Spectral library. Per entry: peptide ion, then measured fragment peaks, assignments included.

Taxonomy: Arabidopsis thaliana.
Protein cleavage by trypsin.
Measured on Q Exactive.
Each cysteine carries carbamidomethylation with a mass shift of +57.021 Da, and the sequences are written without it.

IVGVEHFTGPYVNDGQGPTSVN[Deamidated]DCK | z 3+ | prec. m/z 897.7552
129.103 103 y1-H2O
130.087 42 y1-NH3
136.077 80 imm Y
147.113 90 y1
159.092 37
171.113 40 internal PT-CO
175.119 28
185.166 354 a2
186.088 33 internal GQ
199.109 30 internal PT
213.161 201 b2
230.078 118 internal ND
256.133 29 internal TGP
270.182 32 b3
290.115 33 y2-NH3
307.145 488 y2
380.194 33
394.177 28
422.172 203 y3
461.205 42 y8++
520.176 30 y4-NH3
537.201 674 y4
586.810 118
635.356 80 b6
636.263 194 y5
690.360 36
723.303 227 y6
728.338 47
777.393 211
782.415 125 b7
784.397 33
824.348 90 y7
826.400 47
833.426 31
883.481 135 b8
889.404 46
890.481 43
891.472 36
899.550 999
921.408 277 y8
922.445 85
940.499 210 b9
941.485 110
960.433 95
978.426 510 y9
988.445 90
989.462 79
1087.517 113
1089.483 85
1090.507 36
1163.506 147 y11
1164.494 87
1172.608 100
1200.616 232 b11
1278.534 35 y12
1288.612 46
1299.690 173 b12
1300.667 123
1316.591 34
1392.580 111 y13
1414.726 43
1529.737 42
1713.823 38 b16
1770.852 32 b17
ID confidence: 99%

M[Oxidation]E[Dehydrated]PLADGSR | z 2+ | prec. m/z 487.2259
120.081 28
129.103 189
130.087 95
136.076 120
147.114 159
158.093 134 y1-NH3
175.120 378 y1
183.150 118 internal PL-CO
185.038 29
185.165 27
199.182 44
201.124 52
203.049 286
211.145 65 internal PL
223.156 47
231.045 74
231.081 805 a2
244.130 26
245.126 25 y2-NH3
248.162 56
258.145 39
259.076 348 b2
262.141 145
271.178 67
275.172 28
282.182 36 internal PLA
287.137 25
301.162 25 y3-H2O
302.148 31 y3-NH3
311.170 39
319.174 647 y3
328.097 76
342.207 28
358.192 176 y7++
375.227 51
391.200 25
397.210 77 internal PLAD
417.176 29 y4-NH3
434.201 65 y4
452.263 38
453.252 27
465.245 30
469.217 30 b4
469.292 180
470.276 134
478.224 49 parent-H2O++
505.239 241 y5
536.324 62
540.252 41 b5
564.318 181
573.312 34
618.323 148 y6
655.276 237 b6
659.352 30
685.327 40
697.371 38 y7-H2O
698.355 52 y7-NH3
699.383 45
712.298 43 b7
715.377 999 y7
727.380 111
799.330 31 b8
810.418 28
828.429 27
ID confidence: 90%

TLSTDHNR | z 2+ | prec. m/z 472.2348
129.066 180
129.103 775
130.087 220
136.076 432
143.119 82
147.077 290
147.114 453
157.062 96
158.093 95 y1-NH3
161.075 61
175.072 161
175.120 386 y1
187.145 999 a2
197.129 62 b2-H2O
212.104 68
214.120 174
215.140 164 b2
217.083 49
226.120 53
228.136 132
230.151 51
240.135 125
244.168 69
245.077 83
246.182 79
248.162 176
257.161 47
258.145 69
260.198 107
267.116 50
275.208 120
279.098 64
289.162 54 y2
292.106 72
299.141 72
310.115 89
310.177 64
360.105 115
365.167 95 y6++
372.210 65
386.239 53
404.251 77
407.198 57
411.228 97
426.223 356 y3
435.705 52
519.268 193
526.253 102
541.251 100 y4
548.244 74
549.245 77
597.334 55
632.341 95
637.286 65
642.296 152 y5
655.297 143
682.345 340
711.313 89 y6-H2O
712.307 133 y6-NH3
729.332 768 y6
770.324 296
813.380 74
857.353 120
870.404 123
ID confidence: 99%